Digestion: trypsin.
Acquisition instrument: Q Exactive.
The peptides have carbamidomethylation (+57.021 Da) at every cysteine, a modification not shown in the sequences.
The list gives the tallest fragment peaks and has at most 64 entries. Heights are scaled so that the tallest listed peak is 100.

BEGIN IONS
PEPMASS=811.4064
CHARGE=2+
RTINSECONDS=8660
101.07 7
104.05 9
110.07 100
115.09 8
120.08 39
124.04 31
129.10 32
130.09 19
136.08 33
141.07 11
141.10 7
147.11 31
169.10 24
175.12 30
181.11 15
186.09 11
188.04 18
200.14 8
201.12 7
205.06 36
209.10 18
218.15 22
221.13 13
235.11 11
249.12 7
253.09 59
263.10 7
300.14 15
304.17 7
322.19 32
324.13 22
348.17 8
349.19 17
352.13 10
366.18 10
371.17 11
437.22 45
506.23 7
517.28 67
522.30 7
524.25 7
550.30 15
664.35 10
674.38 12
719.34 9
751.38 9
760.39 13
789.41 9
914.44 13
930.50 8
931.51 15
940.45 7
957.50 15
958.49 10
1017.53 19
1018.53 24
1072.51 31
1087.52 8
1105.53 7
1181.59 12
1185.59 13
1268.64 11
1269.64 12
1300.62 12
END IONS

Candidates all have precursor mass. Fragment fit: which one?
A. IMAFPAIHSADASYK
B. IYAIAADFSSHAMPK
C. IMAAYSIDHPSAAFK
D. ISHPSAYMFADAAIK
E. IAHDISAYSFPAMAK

Candidate E: IAHDISAYSFPAMAK.

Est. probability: 99%
Fragment matches: immonium M at 104.05, immonium H at 110.07, immonium F at 120.08, y1-H2O at 129.10, y1-NH3 at 130.09, immonium Y at 136.08, int. PA-CO at 141.10, y1 at 147.11, int. PA at 169.10, int. AH-CO at 181.11, y2-H2O at 200.14, y2-NH3 at 201.12, int. AH at 209.10, y2 at 218.15, int. AY at 235.11, int. HD at 253.09, int. PAM at 300.14, b3-H2O at 304.17, b3 at 322.19, int. AHD at 324.13, y3 at 349.19, int. HDI at 366.18, int. PAMA at 371.17, b4 at 437.22, y5 at 517.28, a5 at 522.30, b5 at 550.30, y6 at 664.35, y13 2+ at 719.34, y7 at 751.38, y8 at 914.44, b9-H2O at 940.45, y10 at 1072.51, b10-H2O at 1087.52, b10 at 1105.53, y11 at 1185.59, y12 at 1300.62